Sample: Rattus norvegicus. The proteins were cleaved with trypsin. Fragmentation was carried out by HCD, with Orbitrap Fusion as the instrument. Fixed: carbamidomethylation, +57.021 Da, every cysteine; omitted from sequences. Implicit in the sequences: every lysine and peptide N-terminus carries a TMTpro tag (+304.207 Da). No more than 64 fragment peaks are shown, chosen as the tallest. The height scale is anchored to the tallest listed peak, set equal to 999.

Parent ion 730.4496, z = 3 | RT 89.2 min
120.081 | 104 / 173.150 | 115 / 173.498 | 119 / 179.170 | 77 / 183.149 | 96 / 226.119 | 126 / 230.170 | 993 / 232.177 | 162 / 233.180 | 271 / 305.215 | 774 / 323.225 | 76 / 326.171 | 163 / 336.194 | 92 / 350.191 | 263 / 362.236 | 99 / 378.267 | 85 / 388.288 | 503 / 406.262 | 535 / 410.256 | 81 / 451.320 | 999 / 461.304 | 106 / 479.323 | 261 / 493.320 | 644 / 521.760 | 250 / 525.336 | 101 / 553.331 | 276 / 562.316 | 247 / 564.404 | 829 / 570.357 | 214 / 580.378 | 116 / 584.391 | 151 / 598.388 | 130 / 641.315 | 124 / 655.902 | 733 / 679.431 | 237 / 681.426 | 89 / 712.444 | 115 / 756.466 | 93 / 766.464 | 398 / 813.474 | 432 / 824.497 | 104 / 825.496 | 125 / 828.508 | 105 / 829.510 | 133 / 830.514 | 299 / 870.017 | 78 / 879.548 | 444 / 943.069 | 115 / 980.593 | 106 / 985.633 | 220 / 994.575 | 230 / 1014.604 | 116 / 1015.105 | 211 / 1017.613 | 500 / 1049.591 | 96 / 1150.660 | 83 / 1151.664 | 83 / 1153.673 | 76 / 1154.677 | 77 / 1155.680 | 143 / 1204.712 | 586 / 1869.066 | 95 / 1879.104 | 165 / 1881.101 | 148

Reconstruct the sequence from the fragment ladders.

Converting the precursor at m/z 730.4496 (3+) to neutral mass gives 2188.327 Da.

y-ion series, C-terminus onward, starting at 19.018 (water plus a proton):
y1 451.320: +432.302 = K(+304.21)
y2 564.404: +113.084 = L/I
y3 679.431: +115.027 = D
y4 766.464: +87.033 = S
y5 879.548: +113.084 = L/I
y6 994.575: +115.027 = D
y8 1204.712: +210.137 = a gap consistent with L/I + P
From the final y ion to the whole peptide (MH+): 984.62 = an open gap

Start at 1.007 (a proton) and follow the b series from the N-terminus:
b1 406.262: +405.255 = T with the terminal +304.21
b2 553.331: +147.069 = F
b3 985.633: +432.302 = K(+304.21)

Partial sequence: TFK[210.137]DLSDLK. Read L as L or I.

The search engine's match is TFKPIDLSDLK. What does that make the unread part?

210.137 Da is PI, whose residues add up to 210.137.
The whole peptide comes to 2188.329 Da, against 2188.327 measured.

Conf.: almost certain
Fragment assignments:
| m/z | ion |
|---|---|
| 120.081 | F immonium |
| 305.215 | tag ion |
| 326.171 | internal PID |
| 378.267 | a1 |
| 406.262 | b1 |
| 451.320 | y1 |
| 493.320 | b3²⁺ |
| 525.336 | a2 |
| 553.331 | b2 |
| 564.404 | y2 |
| 580.378 | internal FK |
| 598.388 | b5²⁺ |
| 641.315 | internal PIDLSD |
| 655.902 | b6²⁺ |
| 679.431 | y3 |
| 712.444 | b7²⁺ |
| 766.464 | y4 |
| 813.474 | b9²⁺ |
| 870.017 | b10²⁺ |
| 879.548 | y5 |
| 985.633 | b3 |
| 994.575 | y6 |
| 1204.712 | y8 |